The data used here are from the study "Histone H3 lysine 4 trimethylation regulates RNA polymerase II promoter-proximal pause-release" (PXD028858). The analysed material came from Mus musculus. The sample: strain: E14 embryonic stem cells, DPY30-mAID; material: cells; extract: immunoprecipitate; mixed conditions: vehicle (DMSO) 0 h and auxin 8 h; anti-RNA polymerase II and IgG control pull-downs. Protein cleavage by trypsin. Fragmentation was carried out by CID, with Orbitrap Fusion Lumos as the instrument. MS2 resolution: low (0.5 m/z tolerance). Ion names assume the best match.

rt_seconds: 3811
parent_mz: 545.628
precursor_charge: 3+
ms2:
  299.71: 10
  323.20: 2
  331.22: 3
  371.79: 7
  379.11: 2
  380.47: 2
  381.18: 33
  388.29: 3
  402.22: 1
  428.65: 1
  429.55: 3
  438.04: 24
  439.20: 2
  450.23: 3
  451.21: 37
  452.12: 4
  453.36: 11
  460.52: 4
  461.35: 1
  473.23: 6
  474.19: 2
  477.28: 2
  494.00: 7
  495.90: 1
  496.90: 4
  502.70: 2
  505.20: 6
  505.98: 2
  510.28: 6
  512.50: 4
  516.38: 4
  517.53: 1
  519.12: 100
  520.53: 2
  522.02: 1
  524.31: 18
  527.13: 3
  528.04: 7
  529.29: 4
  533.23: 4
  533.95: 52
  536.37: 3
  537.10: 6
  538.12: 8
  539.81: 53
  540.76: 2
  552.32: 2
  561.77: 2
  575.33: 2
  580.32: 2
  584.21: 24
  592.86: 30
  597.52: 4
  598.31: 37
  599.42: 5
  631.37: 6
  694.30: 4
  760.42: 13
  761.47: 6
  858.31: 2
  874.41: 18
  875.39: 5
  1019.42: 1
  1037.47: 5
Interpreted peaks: 299.71 y2 2+, 381.18 b5 2+ or y3 2+, 402.22 b1, 438.04 b6 2+ or y4 2+, 451.21 y1, 452.12 y1 isotope, 473.23 b2, 474.19 b2 isotope, 502.70 y5 2+, 516.38 a3, 519.12 b7 2+, 539.81 parent-H2O 3+, 580.32 y2-H2O, 584.21 b8-H2O 2+ or b8-NH3 2+, 592.86 b8 2+, 598.31 y2, 599.42 y2 isotope, 631.37 b4, 760.42 b5, 874.41 b6, 1037.47 b7
Hits:
  (+304.21)-PAASENYM(+15.99)K(+304.21) | 99%
Elemental formula: C59[13C]14H117N13[15N]4O22S
Monoisotopic mass: 1633.8631 Da
Intensity explained: 66%
Cleavages seen: 7 of 8
Source protein: General transcription factor IIF subunit 2 (Gtf2f2, Q8R0A0)
Location: 118-126
Taxon: Mus musculus